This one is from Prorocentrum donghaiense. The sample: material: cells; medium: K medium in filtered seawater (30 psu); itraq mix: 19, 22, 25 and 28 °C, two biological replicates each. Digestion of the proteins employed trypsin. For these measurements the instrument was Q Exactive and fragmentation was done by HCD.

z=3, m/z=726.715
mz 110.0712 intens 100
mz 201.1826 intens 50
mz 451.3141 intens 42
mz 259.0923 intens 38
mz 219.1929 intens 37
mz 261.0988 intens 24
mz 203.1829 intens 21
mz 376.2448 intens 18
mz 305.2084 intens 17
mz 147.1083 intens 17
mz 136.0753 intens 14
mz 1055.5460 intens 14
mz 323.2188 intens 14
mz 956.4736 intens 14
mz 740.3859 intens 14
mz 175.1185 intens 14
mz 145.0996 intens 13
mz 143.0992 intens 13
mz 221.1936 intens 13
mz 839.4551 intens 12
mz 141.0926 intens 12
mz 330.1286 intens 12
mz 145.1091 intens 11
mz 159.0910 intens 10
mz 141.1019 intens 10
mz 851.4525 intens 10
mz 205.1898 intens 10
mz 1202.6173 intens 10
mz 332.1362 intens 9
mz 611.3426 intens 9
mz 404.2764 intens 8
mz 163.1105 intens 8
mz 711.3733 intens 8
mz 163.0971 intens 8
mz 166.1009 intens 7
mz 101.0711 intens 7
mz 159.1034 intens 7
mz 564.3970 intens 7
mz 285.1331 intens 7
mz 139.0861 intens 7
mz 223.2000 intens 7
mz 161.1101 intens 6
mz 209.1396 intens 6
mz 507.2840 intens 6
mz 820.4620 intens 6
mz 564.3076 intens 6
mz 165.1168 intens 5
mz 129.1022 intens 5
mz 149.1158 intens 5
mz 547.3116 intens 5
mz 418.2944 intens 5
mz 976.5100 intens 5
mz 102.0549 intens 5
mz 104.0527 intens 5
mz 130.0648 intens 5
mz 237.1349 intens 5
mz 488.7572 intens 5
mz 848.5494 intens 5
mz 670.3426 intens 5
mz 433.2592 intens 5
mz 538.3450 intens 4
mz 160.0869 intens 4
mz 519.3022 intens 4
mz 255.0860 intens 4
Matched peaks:
ion	m/z
y1 +K[iTRAQ8plex]	451.31
y2 +C[Carbamidomethyl]	611.34
y3 +E	740.39
y4 +V	839.46
y5 +H	976.51
y5 2+	488.76
b1 +[iTRAQ8plex]-A	376.24
b2 +M	507.28
b3 +G	564.31
b4 +F	711.37
b7 +TSG	956.47
b8 +V	1055.55
b9 +F	1202.62
b10 2+ +H	670.34
imm. E	102.05
imm. M	104.05
imm. H	110.07
intact tag	305.21
Candidates:
  [iTRAQ8plex]-AMGFTSGVFHVEC[Carbamidomethyl]K[iTRAQ8plex]	confident
Modified residues: an iTRAQ 8-plex tag on the N-terminus, carbamidomethylation on C13 and an iTRAQ 8-plex tag on K14
Formula: C83[13C]14H152N24[15N]2O26S2
Cleavages seen: 11 of 13
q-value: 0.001
Order taken from the database: T5-G7